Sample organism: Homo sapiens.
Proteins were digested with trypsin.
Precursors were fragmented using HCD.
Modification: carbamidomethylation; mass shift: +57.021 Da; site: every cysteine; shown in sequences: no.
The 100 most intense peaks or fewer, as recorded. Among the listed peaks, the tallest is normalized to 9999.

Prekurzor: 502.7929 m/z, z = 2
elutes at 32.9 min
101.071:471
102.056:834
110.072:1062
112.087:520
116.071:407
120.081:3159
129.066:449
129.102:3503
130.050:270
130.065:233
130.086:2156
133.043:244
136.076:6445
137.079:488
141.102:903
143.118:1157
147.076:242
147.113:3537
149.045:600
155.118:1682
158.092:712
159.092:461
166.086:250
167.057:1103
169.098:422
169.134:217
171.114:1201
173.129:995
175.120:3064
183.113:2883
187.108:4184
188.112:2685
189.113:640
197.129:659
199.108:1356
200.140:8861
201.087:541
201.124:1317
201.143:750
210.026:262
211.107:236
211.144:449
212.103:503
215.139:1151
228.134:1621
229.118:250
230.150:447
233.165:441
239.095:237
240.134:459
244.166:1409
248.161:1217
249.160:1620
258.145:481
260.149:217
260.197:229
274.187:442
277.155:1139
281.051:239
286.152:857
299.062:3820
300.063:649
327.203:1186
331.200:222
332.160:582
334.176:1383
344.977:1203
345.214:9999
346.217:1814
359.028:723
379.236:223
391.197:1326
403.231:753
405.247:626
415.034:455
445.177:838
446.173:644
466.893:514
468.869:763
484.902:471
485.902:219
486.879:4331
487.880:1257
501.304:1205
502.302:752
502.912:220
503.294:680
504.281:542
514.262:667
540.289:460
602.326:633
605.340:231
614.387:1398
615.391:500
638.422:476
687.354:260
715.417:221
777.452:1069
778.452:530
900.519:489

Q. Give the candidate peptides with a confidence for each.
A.
- NLYLGVPTK: 98%

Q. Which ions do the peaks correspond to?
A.
129.10  y1-H2O+
130.09  y1-NH3+
136.08  immonium Y
137.08  immonium Y M+1
147.11  y1+
200.14  a2+
201.14  a2+ M+1
211.11  b2-NH3+
228.13  b2+
230.15  y2-H2O+
248.16  y2+
327.20  y3-H2O+
334.18  internal YLG
345.21  y3+
346.22  y3+ M+1
391.20  b3+
614.39  y6+
615.39  y6+ M+1
777.45  y7+
778.45  y7+ M+1